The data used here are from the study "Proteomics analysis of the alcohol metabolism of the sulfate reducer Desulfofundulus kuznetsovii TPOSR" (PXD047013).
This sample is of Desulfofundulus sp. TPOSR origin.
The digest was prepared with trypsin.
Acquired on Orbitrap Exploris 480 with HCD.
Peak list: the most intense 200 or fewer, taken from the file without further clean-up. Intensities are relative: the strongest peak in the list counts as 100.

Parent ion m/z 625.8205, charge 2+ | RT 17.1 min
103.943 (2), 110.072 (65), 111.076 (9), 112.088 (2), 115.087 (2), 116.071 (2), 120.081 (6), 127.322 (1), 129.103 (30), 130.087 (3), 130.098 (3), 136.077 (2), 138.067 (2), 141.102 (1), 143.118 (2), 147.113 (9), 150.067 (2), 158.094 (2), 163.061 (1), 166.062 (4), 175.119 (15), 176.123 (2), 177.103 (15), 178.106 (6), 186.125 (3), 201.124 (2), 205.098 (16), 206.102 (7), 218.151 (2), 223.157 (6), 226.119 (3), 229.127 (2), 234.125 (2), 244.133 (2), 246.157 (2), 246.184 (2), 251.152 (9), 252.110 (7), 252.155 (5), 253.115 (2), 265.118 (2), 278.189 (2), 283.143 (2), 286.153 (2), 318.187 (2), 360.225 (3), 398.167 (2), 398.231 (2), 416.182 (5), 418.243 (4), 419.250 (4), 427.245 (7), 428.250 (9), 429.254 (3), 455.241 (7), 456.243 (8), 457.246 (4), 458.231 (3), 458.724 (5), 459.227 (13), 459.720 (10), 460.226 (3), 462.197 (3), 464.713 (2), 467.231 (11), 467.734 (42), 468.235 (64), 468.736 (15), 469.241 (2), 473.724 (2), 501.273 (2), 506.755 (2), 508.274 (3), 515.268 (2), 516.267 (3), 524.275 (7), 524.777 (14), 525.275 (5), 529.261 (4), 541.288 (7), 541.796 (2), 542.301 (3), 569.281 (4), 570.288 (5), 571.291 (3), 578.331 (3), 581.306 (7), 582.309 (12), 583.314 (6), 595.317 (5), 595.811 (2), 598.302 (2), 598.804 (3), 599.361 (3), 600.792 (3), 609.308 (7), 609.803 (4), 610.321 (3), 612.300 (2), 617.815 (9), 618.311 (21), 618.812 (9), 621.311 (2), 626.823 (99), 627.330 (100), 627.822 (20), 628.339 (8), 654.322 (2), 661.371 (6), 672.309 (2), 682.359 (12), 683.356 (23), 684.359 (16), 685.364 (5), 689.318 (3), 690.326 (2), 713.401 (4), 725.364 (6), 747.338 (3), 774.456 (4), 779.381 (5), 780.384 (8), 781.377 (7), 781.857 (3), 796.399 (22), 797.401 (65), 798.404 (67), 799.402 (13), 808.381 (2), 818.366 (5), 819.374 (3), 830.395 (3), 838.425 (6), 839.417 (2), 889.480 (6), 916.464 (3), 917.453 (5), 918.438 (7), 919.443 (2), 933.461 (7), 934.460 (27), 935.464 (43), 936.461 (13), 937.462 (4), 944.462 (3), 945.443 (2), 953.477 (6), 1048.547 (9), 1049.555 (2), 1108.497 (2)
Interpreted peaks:
110.072	imm(H)
111.076	imm(H) isotope
112.088	imm(R-NH3)
120.081	imm(F)
136.077	imm(Y)
158.094	y1-NH3+
175.119	y1+
176.123	y1+ isotope
177.103	a2+
205.098	b2+
229.127	y2-NH3+
246.157	y2+
418.243	y4+
427.245	a4+
455.241	b4+
458.231	y8-H2O++
458.724	b8-H2O++
467.231	y8++
541.288	a5+
569.281	b5+
581.306	y5+
682.359	y6+
796.399	y7+
933.461	y8+
Call: GFLHNTYTAAR (confidence 99%)
Modified residues: none
Chemical formula: C56H83N17O16
Calculated mass: 1249.6204 Da
Precursor mass error: +4.9 ppm
Intensity explained: 17%
Bond coverage: 8 of 10
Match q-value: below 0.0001